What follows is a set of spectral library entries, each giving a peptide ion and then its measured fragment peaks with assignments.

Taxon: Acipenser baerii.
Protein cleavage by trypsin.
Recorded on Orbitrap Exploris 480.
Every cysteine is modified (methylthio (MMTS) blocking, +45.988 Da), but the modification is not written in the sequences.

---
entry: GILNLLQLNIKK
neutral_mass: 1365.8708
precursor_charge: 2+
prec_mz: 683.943
mzs: [101.071, 117.840, 120.080, 129.102, 131.123, 143.118, 149.045, 157.133, 171.112, 175.119, 183.113, 185.158, 200.139, 207.032, 211.134, 213.159, 221.085, 223.108, 225.045, 228.134, 239.154, 242.160, 257.197, 266.186, 275.208, 281.051, 284.196, 293.218, 296.197, 341.116, 353.220, 355.081, 359.029, 369.275, 381.214, 388.291, 398.240, 409.281, 417.221, 429.093, 452.253, 454.279, 469.274, 483.327, 494.298, 502.336, 511.324, 532.250, 533.837, 565.336, 582.360, 596.412, 615.420, 624.410, 645.332, 695.442, 713.422, 726.454, 743.471, 824.453, 839.542, 856.561, 859.423, 866.550, 931.599, 969.642, 969.646, 972.512, 983.534, 1066.664, 1083.686, 1094.654, 1096.612, 1156.629, 1179.750, 1196.770, 1196.775, 1331.817, 1349.858, 1366.888]
intensities: [3, 1, 2, 16, 2, 54, 3, 6, 31, 2, 3, 24, 12, 2, 6, 22, 9, 2, 4, 39, 11, 8, 3, 2, 17, 3, 48, 15, 3, 37, 6, 22, 15, 9, 9, 6, 15, 5, 10, 30, 3, 4, 9, 7, 12, 16, 14, 7, 3, 4, 10, 3, 23, 4, 16, 5, 12, 17, 48, 3, 7, 100, 41, 4, 11, 8, 49, 54, 6, 13, 94, 9, 7, 37, 14, 34, 33, 6, 10, 44]
annotation: ["Imm-Q", null, null, "y1-H2O", null, "a2", null, null, "b2", null, null, null, "int. LN-CO", null, null, null, null, null, null, "int. LN", null, null, "y2-H2O", "b3-H2O", "y2", null, "b3", null, null, null, null, null, null, null, "b4-NH3", "y3", "b4", null, null, null, null, null, "int. NLLQ", "a5", "b5-NH3", "y4", "b5", null, "y9-NH3++", null, null, "a6", "y5", "b6", null, null, null, "y6-NH3", "y6", null, "y7-NH3", "y7", null, null, null, null, "y8", null, null, "y9-NH3", "y9", null, null, null, "y10-NH3", null, "y10", null, null, null]
Assignment confidence: almost certain, 99%

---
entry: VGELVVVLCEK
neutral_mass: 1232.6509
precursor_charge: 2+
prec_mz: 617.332
mzs: [102.054, 110.071, 116.071, 120.081, 123.650, 129.102, 136.076, 147.113, 157.097, 159.091, 169.133, 185.165, 187.072, 197.128, 199.144, 201.122, 201.131, 213.161, 215.139, 217.118, 219.122, 243.134, 258.145, 276.158, 286.139, 298.197, 300.154, 312.228, 325.145, 371.230, 377.713, 385.208, 392.136, 399.222, 411.300, 420.229, 425.152, 452.208, 485.745, 498.292, 538.233, 597.362, 606.238, 611.372, 637.306, 707.295, 736.373, 752.413, 791.361, 820.373, 835.440, 948.524, 1134.587]
intensities: [35, 30, 12, 13, 4, 20, 12, 16, 49, 10, 66, 13, 15, 38, 13, 5, 11, 13, 11, 64, 5, 13, 14, 7, 77, 18, 29, 14, 5, 15, 8, 5, 6, 38, 8, 5, 38, 10, 6, 11, 48, 11, 13, 6, 57, 11, 100, 18, 20, 15, 62, 31, 40]
annotation: ["Imm-E", null, null, null, null, "a2", null, "y1", "b2", null, null, "int. LV-CO", "int. GE", null, "int. VV", null, null, "int. LV", "int. EL-CO", null, null, "int. EL", "a3", "y2", "b3", null, "int. GEL", "int. LVV", null, "a4", null, null, null, "b4", null, null, "y3", null, null, "b5", "y4", "b6", null, null, "y5", null, "y6", null, null, null, "y7", "y8", "y10"]
Assignment confidence: almost certain, 99%

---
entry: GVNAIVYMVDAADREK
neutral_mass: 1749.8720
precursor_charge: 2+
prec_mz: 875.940
mzs: [101.087, 102.048, 104.052, 110.072, 120.081, 127.086, 129.102, 136.076, 139.432, 147.113, 157.096, 159.092, 183.150, 195.113, 200.160, 212.128, 228.150, 230.114, 240.113, 248.092, 258.117, 271.141, 275.209, 299.151, 301.191, 314.183, 318.215, 339.211, 342.176, 356.224, 403.162, 410.238, 412.208, 425.203, 427.266, 432.256, 440.256, 442.233, 447.262, 455.261, 485.271, 499.202, 516.245, 530.297, 535.285, 539.288, 543.298, 554.329, 575.321, 579.286, 598.359, 669.397, 683.368, 689.358, 726.337, 804.392, 821.397, 848.479, 857.415, 903.448, 910.536, 1024.617, 1034.501, 1108.626, 1134.614, 1151.622, 1197.557, 1296.635, 1409.722, 1479.818, 1706.987, 1732.951]
intensities: [16, 4, 6, 14, 17, 16, 96, 15, 5, 20, 8, 8, 11, 7, 11, 19, 17, 11, 12, 5, 26, 36, 14, 16, 7, 16, 11, 6, 43, 13, 15, 10, 5, 7, 10, 15, 7, 5, 11, 24, 8, 8, 8, 6, 7, 7, 6, 7, 9, 6, 18, 12, 11, 28, 12, 30, 10, 23, 23, 22, 18, 25, 34, 33, 24, 20, 90, 100, 27, 19, 96, 35]
annotation: [null, null, "Imm-M", null, null, null, "a2", "Imm-Y", null, "y1", "b2", null, null, null, null, null, null, null, null, null, null, "b3", null, null, null, "a4", null, null, "b4", null, null, null, null, null, "a5", "y3", null, null, "int. AIVY", "b5", null, null, null, null, null, null, null, "b6", null, null, null, null, null, "y6", null, "y7", null, null, null, "y8", null, null, "y9", null, null, null, "y10", "y11", "y12", null, null, null]
Assignment confidence: almost certain, 99%

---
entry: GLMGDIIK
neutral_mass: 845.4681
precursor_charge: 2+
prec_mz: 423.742
mzs: [104.053, 110.071, 120.081, 131.070, 136.076, 138.654, 143.118, 147.110, 155.988, 169.134, 171.113, 197.128, 201.124, 208.666, 217.135, 257.191, 260.197, 286.140, 304.096, 313.343, 339.744, 373.283, 389.198, 417.180, 545.330, 676.372]
intensities: [32, 4, 7, 6, 7, 3, 100, 19, 3, 5, 14, 3, 6, 3, 4, 17, 22, 13, 26, 3, 3, 6, 20, 17, 36, 53]
annotation: ["Imm-M", null, null, null, null, null, "a2", "y1", null, null, "b2", null, null, null, null, null, "y2", "int. GDI", "int. MGD", null, null, "y3", null, "int. LMGD", "y5", "y6"]
Assignment confidence: almost certain, 98%